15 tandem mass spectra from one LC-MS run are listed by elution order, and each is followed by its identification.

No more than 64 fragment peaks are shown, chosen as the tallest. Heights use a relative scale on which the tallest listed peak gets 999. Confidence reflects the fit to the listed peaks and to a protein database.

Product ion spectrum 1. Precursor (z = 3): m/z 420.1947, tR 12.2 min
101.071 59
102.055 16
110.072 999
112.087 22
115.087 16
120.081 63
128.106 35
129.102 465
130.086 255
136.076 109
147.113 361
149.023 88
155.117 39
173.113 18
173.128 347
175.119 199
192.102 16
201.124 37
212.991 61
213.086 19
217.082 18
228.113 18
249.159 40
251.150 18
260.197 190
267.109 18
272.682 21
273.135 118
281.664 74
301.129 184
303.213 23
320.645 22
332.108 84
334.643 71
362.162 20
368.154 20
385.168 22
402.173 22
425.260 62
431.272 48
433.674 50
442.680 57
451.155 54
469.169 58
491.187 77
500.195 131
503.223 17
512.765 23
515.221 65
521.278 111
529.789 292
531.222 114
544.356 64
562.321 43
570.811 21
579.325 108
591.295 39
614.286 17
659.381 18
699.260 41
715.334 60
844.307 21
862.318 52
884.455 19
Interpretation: HYTEHTDDIK 99%
Mods: none; Calculated monoisotopic mass: 1257.5626 Da; Matched intensity: 60%; Bond coverage: 8 of 9; Species: Dreissena polymorpha; Stretches of unproven order: H1-Y2
Peak annotations: 102.06 immonium E, 110.07 immonium H, 129.10 y1-H2O, 130.09 y1-NH3, 136.08 immonium Y, 147.11 y1, 217.08 int(TD), 260.20 y2, 267.11 int(EH), 273.14 a2, 301.13 b2, 332.11 int(TDD), 334.64 b5^2, 368.15 int(TEH), 385.17 b6^2, 402.17 b3, 433.67 b7-H2O^2, 442.68 b7^2, 469.17 int(HTDD), 491.19 b8-H2O^2, 500.20 b8^2, 503.22 a4, 531.22 b4, 591.30 y5

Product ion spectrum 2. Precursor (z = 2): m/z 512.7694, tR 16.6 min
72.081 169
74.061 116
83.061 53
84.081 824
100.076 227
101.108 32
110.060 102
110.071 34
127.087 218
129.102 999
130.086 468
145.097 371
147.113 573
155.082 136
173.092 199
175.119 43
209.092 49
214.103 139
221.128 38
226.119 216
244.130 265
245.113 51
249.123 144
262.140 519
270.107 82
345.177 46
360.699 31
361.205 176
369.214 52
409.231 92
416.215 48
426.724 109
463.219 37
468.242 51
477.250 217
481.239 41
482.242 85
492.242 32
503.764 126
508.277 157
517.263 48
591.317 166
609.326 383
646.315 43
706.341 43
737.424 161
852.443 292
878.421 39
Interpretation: ATDKTFVDK 99%
Mods: none; Calculated monoisotopic mass: 1023.5237 Da; Matched intensity: 84%; Bond coverage: 8 of 8; Species: Dreissena polymorpha; Stretches of unproven order: none
Peak annotations: 72.08 immonium V, 74.06 immonium T, 84.08 immonium K-NH3, 101.11 immonium K, 129.10 y1-H2O, 130.09 y1-NH3, 145.10 a2, 147.11 y1, 155.08 b2-H2O, 173.09 b2, 221.13 int(TF-CO), 244.13 y2-H2O, 245.11 y2-NH3, 249.12 int(TF), 262.14 y2, 270.11 b3-H2O, 345.18 int(TDK), 360.70 y6-NH3^2, 361.21 y3, 369.21 y6^2, 416.22 b4, 426.72 y7^2, 463.22 int(TFVD), 468.24 y8-H2O^2, 477.25 y8^2, 492.24 int(DKTF), 503.76 precursor-H2O^2, 508.28 y4, 517.26 b5, 591.32 y5-H2O, 609.33 y5, 646.32 b6-H2O, 737.42 y6, 852.44 y7, 878.42 b8

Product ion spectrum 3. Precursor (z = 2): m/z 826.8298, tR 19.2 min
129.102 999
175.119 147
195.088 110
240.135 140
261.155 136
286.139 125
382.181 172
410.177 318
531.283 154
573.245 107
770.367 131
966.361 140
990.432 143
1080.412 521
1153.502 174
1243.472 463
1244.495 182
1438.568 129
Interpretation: SQGHYNC[+57.0215]C[+57.0215]DQIDR 90%
Mods: carbamidomethylation on C7 and carbamidomethylation on C8; Calculated monoisotopic mass: 1651.6467 Da; Matched intensity: 50%; Bond coverage: 5 of 12; Species: Dreissena polymorpha; Stretches of unproven order: S1-H4, C7-D9, Q10-D12
Peak annotations: 175.12 y1, 195.09 int(GH), 382.18 a4, 410.18 b4, 531.28 y4, 573.25 b5, 966.36 y7, 1080.41 y8, 1243.47 y9

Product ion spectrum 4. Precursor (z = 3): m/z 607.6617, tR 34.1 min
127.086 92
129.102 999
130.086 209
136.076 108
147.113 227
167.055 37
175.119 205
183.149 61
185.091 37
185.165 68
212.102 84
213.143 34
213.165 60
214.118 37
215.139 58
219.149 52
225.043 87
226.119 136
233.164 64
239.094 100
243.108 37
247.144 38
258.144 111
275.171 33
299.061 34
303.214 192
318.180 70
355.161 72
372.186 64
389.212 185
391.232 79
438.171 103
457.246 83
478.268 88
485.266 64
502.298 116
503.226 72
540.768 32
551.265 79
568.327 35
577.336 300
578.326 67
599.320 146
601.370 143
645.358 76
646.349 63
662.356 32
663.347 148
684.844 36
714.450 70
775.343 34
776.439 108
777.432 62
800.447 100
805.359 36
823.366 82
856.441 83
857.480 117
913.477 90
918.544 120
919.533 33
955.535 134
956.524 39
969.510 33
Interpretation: KVC[+57.0215]DGTNKGFIVINQK 99%
Mods: carbamidomethylation on C3; Calculated monoisotopic mass: 1819.9615 Da; Matched intensity: 39%; Bond coverage: 9 of 15; Species: Dreissena polymorpha; Stretches of unproven order: K1-D4, G5-N7, G9-F10
Peak annotations: 129.10 y1-H2O, 130.09 y1-NH3, 147.11 y1, 243.11 b4-H2O^2, 258.14 y2-NH3, 275.17 y2, 318.18 int(GFI), 372.19 y3-NH3, 389.21 y3, 485.27 y4-NH3, 502.30 y4, 503.23 b4, 601.37 y5, 714.45 y6, 775.34 b7, 918.54 y8

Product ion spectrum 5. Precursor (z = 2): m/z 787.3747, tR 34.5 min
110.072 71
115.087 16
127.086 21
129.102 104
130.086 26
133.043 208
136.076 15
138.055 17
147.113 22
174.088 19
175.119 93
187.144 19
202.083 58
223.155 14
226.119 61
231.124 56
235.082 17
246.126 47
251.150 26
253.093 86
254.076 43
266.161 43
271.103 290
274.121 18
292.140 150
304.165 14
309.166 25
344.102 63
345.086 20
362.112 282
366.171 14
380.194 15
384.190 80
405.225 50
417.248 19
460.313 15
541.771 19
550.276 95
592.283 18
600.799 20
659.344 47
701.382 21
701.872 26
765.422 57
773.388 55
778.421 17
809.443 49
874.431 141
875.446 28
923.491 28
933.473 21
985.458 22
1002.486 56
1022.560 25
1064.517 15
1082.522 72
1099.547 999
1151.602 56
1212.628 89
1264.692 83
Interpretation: NSC[+57.0215]LPQTNGGQLER 99%
Mods: carbamidomethylation on C3; Calculated monoisotopic mass: 1572.7315 Da; Matched intensity: 60%; Bond coverage: 10 of 13; Species: Dreissena polymorpha; Stretches of unproven order: N1-S2, G9-Q11
Peak annotations: 133.04 immonium C(cam), 174.09 a2, 175.12 y1, 202.08 b2, 226.12 int(PQ), 246.13 int(C[+57.0215]L-CO), 274.12 int(C[+57.0215]L), 304.17 y2, 344.10 b3-H2O, 345.09 b3-NH3, 362.11 b3, 417.25 y3, 541.77 y10-NH3^2, 550.28 y10^2, 659.34 y6, 773.39 y7, 874.43 y8, 985.46 y9-NH3, 1002.49 y9, 1082.52 y10-NH3, 1099.55 y10, 1212.63 y11

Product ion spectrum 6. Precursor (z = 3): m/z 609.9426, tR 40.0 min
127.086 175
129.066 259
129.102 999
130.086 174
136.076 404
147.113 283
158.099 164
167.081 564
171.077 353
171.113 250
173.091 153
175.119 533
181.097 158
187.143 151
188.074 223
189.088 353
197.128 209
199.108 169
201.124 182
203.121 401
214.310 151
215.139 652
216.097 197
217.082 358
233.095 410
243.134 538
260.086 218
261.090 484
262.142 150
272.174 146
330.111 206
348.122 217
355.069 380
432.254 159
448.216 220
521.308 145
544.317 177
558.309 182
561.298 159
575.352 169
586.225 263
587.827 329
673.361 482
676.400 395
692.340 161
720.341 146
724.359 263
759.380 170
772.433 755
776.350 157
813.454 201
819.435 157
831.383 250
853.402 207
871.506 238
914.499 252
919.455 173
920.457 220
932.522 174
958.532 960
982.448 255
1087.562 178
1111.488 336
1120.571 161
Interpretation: QMESQIEEEYEERK 99%
Mods: none; Calculated monoisotopic mass: 1826.7993 Da; Matched intensity: 21%; Bond coverage: 8 of 13; Species: Dreissena polymorpha; Stretches of unproven order: Q1-E3, S4-I6, E12-R13
Peak annotations: 129.10 y1-H2O, 130.09 y1-NH3, 136.08 immonium Y, 147.11 y1, 432.25 y3, 561.30 y4, 586.23 b5-H2O, 720.34 y11^2, 724.36 y5, 776.35 y12-NH3^2, 853.40 y6, 982.45 y7, 1111.49 y8

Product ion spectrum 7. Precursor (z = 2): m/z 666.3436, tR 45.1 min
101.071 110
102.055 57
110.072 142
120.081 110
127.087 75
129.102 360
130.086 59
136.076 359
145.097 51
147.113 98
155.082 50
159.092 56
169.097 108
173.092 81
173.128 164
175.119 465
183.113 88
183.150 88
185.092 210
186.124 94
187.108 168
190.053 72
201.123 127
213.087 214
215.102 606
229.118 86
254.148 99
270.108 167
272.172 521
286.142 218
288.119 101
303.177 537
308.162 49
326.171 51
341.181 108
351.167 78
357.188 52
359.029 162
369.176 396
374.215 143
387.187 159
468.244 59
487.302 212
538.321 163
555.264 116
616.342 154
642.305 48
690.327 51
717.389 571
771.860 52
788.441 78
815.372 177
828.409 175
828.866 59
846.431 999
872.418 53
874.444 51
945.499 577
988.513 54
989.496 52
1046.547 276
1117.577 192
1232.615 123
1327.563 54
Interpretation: VDATVETELAQR 99%
Mods: none; Calculated monoisotopic mass: 1330.6729 Da; Matched intensity: 62%; Bond coverage: 11 of 11; Species: Dreissena polymorpha; Stretches of unproven order: none
Peak annotations: 101.07 immonium Q, 102.06 immonium E, 145.10 int(AT-CO), 155.08 int(AT-H2O), 173.09 int(AT), 173.13 int(TV-CO), 175.12 y1, 183.11 int(TV-H2O), 187.11 a2, 201.12 int(TV), 215.10 b2, 229.12 int(VE), 270.11 int(DAT-H2O), 286.14 b3, 288.12 int(DAT), 303.18 y2, 357.19 y3-NH3, 369.18 b4-H2O, 374.22 y3, 387.19 b4, 468.24 b5-H2O, 487.30 y4, 616.34 y5, 717.39 y6, 846.43 y7, 945.50 y8, 1046.55 y9, 1117.58 y10, 1232.62 y11

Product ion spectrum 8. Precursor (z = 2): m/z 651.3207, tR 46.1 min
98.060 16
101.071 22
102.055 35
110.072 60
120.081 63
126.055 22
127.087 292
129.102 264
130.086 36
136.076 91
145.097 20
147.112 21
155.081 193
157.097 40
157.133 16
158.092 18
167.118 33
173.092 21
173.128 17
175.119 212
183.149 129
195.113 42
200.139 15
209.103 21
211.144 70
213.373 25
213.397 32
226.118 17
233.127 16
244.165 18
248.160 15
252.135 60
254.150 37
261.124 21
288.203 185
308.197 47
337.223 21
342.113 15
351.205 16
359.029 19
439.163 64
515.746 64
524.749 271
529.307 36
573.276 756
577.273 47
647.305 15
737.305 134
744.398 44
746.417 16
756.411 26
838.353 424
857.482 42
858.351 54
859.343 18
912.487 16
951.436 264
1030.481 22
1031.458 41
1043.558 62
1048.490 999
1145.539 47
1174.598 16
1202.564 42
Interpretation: VGPPLTC[+57.0215]C[+57.0215]EIR 99%
Mods: carbamidomethylation on C7 and carbamidomethylation on C8; Calculated monoisotopic mass: 1300.6268 Da; Matched intensity: 82%; Bond coverage: 9 of 10; Species: Dreissena polymorpha; Stretches of unproven order: C8-E9
Peak annotations: 102.06 immonium E, 127.09 int(GP-CO), 129.10 a2, 155.08 int(GP), 157.10 b2, 158.09 y1-NH3, 167.12 int(PP-CO), 175.12 y1, 183.15 int(PL-CO), 195.11 int(PP), 211.14 int(PL), 252.14 int(GPP), 254.15 b3, 288.20 y2, 308.20 int(PPL), 351.21 b4, 515.75 y8-H2O^2, 524.75 y8^2, 573.28 y9^2, 577.27 y4, 737.31 y5, 838.35 y6, 951.44 y7, 1030.48 y8-H2O, 1031.46 y8-NH3, 1048.49 y8, 1145.54 y9, 1202.56 y10
Likely co-fragmented peptide: KMWLSPNGTLR (2+), giving 744.40 y7, 857.48 y8, 1043.56 y9, 1174.60 y10

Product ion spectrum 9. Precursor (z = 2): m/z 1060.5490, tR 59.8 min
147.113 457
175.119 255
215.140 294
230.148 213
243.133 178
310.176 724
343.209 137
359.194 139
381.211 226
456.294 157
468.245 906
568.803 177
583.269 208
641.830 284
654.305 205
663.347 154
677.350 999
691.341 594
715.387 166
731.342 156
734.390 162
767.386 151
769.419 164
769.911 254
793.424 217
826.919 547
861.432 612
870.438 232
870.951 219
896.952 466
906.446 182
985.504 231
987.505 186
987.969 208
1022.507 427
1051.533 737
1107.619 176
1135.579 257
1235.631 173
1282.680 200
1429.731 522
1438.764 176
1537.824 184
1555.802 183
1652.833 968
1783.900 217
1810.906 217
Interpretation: EIYERPPHIFALADSAYK 99%
Mods: none; Calculated monoisotopic mass: 2119.0738 Da; Matched intensity: 80%; Bond coverage: 14 of 17; Species: Dreissena polymorpha; Stretches of unproven order: E1-I2, Y3-E4
Peak annotations: 147.11 y1, 215.14 a2, 243.13 b2, 310.18 y2, 381.21 y3, 468.25 y4, 583.27 y5, 641.83 b10^2, 654.31 y6, 663.35 a5, 677.35 b11^2, 691.34 b5, 715.39 y13^2, 767.39 y7, 769.42 b13^2, 793.42 y14^2, 826.92 b14^2, 861.43 b15-H2O^2, 870.44 b15^2, 896.95 b16-H2O^2, 985.50 y9, 987.51 b17^2, 1022.51 b8, 1051.53 precursor-H2O^2, 1135.58 b9, 1235.63 y11, 1282.68 b10, 1429.73 y13, 1537.82 b13, 1652.83 b14, 1810.91 b16

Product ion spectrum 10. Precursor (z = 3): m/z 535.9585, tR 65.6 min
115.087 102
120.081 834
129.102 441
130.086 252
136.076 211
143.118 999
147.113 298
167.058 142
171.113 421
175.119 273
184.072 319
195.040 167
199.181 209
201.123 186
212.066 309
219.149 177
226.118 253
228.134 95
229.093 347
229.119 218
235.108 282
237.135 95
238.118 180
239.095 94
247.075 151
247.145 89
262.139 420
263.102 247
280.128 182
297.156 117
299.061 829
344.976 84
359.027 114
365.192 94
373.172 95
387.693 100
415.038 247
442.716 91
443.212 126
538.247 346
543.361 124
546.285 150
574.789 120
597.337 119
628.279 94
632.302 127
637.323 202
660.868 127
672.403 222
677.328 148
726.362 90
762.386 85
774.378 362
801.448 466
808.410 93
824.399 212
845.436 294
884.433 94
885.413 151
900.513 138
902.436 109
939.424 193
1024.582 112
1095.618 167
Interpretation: GLDPQAADKIGFFVK 90%
Mods: none; Calculated monoisotopic mass: 1604.8562 Da; Matched intensity: 27%; Bond coverage: 6 of 14; Species: Dreissena polymorpha; Stretches of unproven order: G1-L2, P4-Q5, A7-I10, G11-V14
Peak annotations: 120.08 immonium F, 129.10 y1-H2O, 130.09 y1-NH3, 143.12 a2, 147.11 y1, 171.11 b2, 297.16 int(PQA), 597.34 y5, 660.87 y12^2, 1024.58 y9, 1095.62 y10
Likely co-fragmented peptide: NNIDFVQHVFEDK (3+), giving 229.09 b2, 262.14 y2, 538.25 y4, 637.32 y5, 774.38 y6, 902.44 y7

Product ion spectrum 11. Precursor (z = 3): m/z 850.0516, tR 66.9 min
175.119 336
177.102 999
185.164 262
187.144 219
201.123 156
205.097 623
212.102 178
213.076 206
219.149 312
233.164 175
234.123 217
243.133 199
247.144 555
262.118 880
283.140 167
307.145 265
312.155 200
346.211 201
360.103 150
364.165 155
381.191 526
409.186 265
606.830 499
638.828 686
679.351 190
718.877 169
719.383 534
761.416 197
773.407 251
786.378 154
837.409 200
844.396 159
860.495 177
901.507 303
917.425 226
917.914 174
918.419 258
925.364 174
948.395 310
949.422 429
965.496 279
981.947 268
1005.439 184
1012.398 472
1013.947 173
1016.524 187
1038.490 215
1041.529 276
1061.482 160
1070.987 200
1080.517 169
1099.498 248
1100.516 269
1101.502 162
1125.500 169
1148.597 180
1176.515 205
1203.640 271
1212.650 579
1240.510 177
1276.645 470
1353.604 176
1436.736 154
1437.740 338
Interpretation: GFGFIEFDDEDPVDKC[+57.0215]NLM[+15.9949]RK 90%
Mods: carbamidomethylation on C16 and oxidation on M19; Calculated monoisotopic mass: 2547.1410 Da; Matched intensity: 49%; Bond coverage: 9 of 20; Species: Dreissena polymorpha; Stretches of unproven order: G1-F2, F7-D11, P12-V13, C16-K21
Peak annotations: 177.10 a2, 205.10 b2, 234.12 a3, 262.12 b3, 312.16 int(DPV), 360.10 int(DDE), 381.19 a4, 409.19 b4, 606.83 y10-CH4SO^2, 638.83 y10^2, 773.41 y6-CH4SO, 837.41 y6, 901.51 y7-CH4SO, 917.43 y15-CH4SO^2, 949.42 y15^2, 965.50 y7, 981.95 y16-CH4SO^2, 1005.44 y16-NH3^2, 1013.95 y16^2, 1016.52 y8-CH4SO, 1061.48 y17-H2O^2, 1080.52 y8, 1212.65 y10-CH4SO, 1276.65 y10

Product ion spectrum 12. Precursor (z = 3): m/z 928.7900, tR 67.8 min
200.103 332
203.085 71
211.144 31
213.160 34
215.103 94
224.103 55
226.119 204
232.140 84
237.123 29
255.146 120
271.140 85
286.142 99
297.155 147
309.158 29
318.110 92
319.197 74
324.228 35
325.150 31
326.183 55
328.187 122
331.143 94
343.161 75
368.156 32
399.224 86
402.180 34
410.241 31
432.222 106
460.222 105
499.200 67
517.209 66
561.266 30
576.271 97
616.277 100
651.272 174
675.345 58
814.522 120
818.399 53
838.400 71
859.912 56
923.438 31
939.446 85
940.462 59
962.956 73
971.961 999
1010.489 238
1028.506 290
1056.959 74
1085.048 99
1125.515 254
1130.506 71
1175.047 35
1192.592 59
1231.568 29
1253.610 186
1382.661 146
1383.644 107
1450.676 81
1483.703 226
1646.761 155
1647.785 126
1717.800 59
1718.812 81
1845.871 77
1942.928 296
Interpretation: GAAMADVILPGAAYTEKDATYVNTEGR 99%
Mods: none; Calculated monoisotopic mass: 2783.3436 Da; Matched intensity: 73%; Bond coverage: 19 of 26; Stretches of unproven order: G1-A3, P10-A12, N23-E25, G26-R27
Peak annotations: 200.10 b3, 203.09 int(AM), 211.14 int(LP), 213.16 int(VI), 215.10 int(DV), 226.12 int(PGA), 232.14 y2, 297.16 int(PGAA), 318.11 int(MAD), 324.23 int(ILP), 328.19 int(DVI), 331.14 b4, 399.22 int(ADVI), 402.18 b5, 460.22 int(PGAAY), 499.20 b6-H2O, 517.21 b6, 561.27 int(PGAAYT), 576.27 y5, 616.28 b7, 675.35 y6, 838.40 y7, 939.45 y8, 962.96 y18-H2O^2, 971.96 y18^2, 1010.49 y9, 1028.51 y19^2, 1085.05 y20^2, 1125.52 y10, 1253.61 y11, 1382.66 y12, 1483.70 y13, 1646.76 y14, 1717.80 y15, 1718.81 y15 13C, 1942.93 y18

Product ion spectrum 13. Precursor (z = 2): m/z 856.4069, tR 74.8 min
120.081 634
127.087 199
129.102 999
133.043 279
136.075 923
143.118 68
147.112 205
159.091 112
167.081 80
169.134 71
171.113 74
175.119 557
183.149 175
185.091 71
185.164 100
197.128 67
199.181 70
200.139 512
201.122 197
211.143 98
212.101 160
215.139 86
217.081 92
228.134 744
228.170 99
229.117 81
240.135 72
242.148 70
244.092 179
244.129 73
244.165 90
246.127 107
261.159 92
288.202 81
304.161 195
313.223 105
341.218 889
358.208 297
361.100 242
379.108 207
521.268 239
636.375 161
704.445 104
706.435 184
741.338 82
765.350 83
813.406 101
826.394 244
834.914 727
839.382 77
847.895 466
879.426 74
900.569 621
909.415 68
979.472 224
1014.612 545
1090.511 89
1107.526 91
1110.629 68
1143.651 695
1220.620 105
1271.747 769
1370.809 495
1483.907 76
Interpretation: MSC[+57.0215]LLQTLEDYPNK 99%
Mods: carbamidomethylation on C3; Calculated monoisotopic mass: 1710.7957 Da; Matched intensity: 29%; Bond coverage: 9 of 13; Stretches of unproven order: M1-C3, T7-L8, E9-D10
Peak annotations: 129.10 y1-H2O, 133.04 immonium C(cam), 136.08 immonium Y, 147.11 y1, 244.13 y2-NH3, 261.16 y2, 358.21 y3, 361.10 b3-H2O, 379.11 b3, 521.27 y4, 765.35 y6, 847.90 precursor-NH3^2, 979.47 y8, 1090.51 y9-NH3, 1107.53 y9, 1220.62 y10

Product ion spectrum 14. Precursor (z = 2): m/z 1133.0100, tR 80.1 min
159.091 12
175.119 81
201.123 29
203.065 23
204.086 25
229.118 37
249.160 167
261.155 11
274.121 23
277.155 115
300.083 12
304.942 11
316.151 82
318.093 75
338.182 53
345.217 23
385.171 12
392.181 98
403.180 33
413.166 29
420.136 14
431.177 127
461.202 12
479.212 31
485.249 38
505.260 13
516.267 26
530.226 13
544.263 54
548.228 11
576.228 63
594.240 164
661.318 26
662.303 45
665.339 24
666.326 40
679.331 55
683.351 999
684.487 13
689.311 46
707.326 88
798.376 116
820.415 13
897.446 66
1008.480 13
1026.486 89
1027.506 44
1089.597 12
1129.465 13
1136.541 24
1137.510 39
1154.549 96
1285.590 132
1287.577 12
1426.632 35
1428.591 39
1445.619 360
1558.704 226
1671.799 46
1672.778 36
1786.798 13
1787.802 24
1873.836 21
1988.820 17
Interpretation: YLDSDIIC[+57.0215]MQEVDPTFYR 99%
Mods: carbamidomethylation on C8; Calculated monoisotopic mass: 2264.0130 Da; Matched intensity: 88%; Bond coverage: 15 of 17; Species: Dreissena polymorpha; Stretches of unproven order: Y1-L2, P14-T15
Peak annotations: 175.12 y1, 201.12 int(LD-CO), 203.07 int(DS), 229.12 int(LD), 249.16 a2, 274.12 int(IC[+57.0215]), 277.16 b2, 300.08 int(DSD-H2O), 316.15 int(LDS), 318.09 int(DSD), 338.18 y2, 392.18 b3, 420.14 int(C[+57.0215]MQ), 431.18 int(LDSD), 461.20 b4-H2O, 479.21 b4, 485.25 y3, 576.23 b5-H2O, 594.24 b5, 665.34 y5-H2O, 666.33 y5-NH3, 679.33 a6, 683.35 y5, 689.31 b6-H2O, 707.33 b6, 798.38 y6, 820.42 b7, 897.45 y7, 1008.48 y8-H2O, 1026.49 y8, 1136.54 y9-H2O, 1137.51 y9-NH3, 1154.55 y9, 1285.59 y10, 1428.59 y11-NH3, 1445.62 y11, 1558.70 y12, 1671.80 y13, 1786.80 y14, 1787.80 y14 13C, 1873.84 y15

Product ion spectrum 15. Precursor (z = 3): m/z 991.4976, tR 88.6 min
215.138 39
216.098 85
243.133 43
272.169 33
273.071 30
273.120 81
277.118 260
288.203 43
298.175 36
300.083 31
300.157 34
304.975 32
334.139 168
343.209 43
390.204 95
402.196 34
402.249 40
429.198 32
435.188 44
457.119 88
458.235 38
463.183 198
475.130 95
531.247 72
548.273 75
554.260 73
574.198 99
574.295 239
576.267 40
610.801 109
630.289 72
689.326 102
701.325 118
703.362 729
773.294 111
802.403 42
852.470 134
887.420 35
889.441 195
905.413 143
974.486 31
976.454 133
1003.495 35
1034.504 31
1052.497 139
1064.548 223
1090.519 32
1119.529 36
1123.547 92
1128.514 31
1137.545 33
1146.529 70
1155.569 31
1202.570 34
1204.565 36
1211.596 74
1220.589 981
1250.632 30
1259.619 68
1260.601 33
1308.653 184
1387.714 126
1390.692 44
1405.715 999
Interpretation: TTISFALEEYLVSQGIPAYSLDGDNIR 90%
Mods: none; Calculated monoisotopic mass: 2971.4815 Da; Matched intensity: 31%; Bond coverage: 11 of 26; Species: Dreissena polymorpha; Stretches of unproven order: T1-Y10, L11-Q14, G15-I16, G23-D24, I26-R27
Peak annotations: 273.12 int(SQG), 288.20 y2, 298.18 b3-H2O, 402.25 y3, 574.30 y5, 610.80 y11^2, 689.33 y6, 802.40 y7, 889.44 y8, 974.49 b9-H2O, 1034.50 y9-H2O, 1052.50 y9, 1123.55 y10, 1137.55 b10-H2O, 1155.57 b10, 1202.57 y11-H2O, 1220.59 y11, 1250.63 b11-H2O, 1390.69 y13
Likely co-fragmented peptide: GEFELPPFPDFGTWTIK (2+), giving 334.14 b3, 463.18 b4, 576.27 b5, 1064.55 y9, 1405.72 y12

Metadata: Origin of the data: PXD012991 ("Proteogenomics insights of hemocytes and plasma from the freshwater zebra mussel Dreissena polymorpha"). Sample organism: Dreissena polymorpha. Proteins run briefly into SDS-PAGE, excised as a single band, trypsin digested; peptides analysed by LC-MS/MS on a Q Exactive HF. Enzyme: trypsin.